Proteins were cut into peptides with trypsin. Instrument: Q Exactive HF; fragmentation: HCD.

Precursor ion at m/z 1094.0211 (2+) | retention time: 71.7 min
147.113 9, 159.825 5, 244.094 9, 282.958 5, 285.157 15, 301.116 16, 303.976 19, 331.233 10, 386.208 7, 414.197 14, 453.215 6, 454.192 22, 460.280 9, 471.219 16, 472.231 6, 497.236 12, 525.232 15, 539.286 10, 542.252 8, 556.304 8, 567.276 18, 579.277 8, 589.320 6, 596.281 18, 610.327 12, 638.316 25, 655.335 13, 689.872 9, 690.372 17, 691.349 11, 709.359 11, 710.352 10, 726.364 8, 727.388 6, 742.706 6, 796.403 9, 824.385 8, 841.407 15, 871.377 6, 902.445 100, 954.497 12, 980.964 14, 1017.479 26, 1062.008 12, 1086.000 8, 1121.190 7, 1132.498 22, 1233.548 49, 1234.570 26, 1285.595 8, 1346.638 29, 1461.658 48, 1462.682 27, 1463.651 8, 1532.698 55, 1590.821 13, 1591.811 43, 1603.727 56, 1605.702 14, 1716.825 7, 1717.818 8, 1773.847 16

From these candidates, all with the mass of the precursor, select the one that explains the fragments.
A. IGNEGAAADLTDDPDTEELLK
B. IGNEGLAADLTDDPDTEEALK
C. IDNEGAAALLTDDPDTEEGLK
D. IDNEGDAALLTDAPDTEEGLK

B, i.e. IGNEGLAADLTDDPDTEEALK.

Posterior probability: 0.99
Fragment ions:
- y1, 147.11
- int(NE), 244.09
- b3, 285.16
- int(GNE), 301.12
- y3, 331.23
- b4, 414.20
- b5-H2O, 453.22
- b5-NH3, 454.19
- y4, 460.28
- b5, 471.22
- b6-NH3, 567.28
- y5, 589.32
- b7-NH3, 638.32
- b7, 655.34
- y6, 690.37
- b8-NH3, 709.36
- b9-NH3, 824.39
- b9, 841.41
- y8, 902.45
- b10, 954.50
- y9, 1017.48
- y10, 1132.50
- y11, 1233.55
- b13, 1285.60
- y12, 1346.64
- y13, 1461.66
- y14, 1532.70
- y15, 1603.73
- y16, 1716.83
- y16 13C, 1717.82
- y17, 1773.85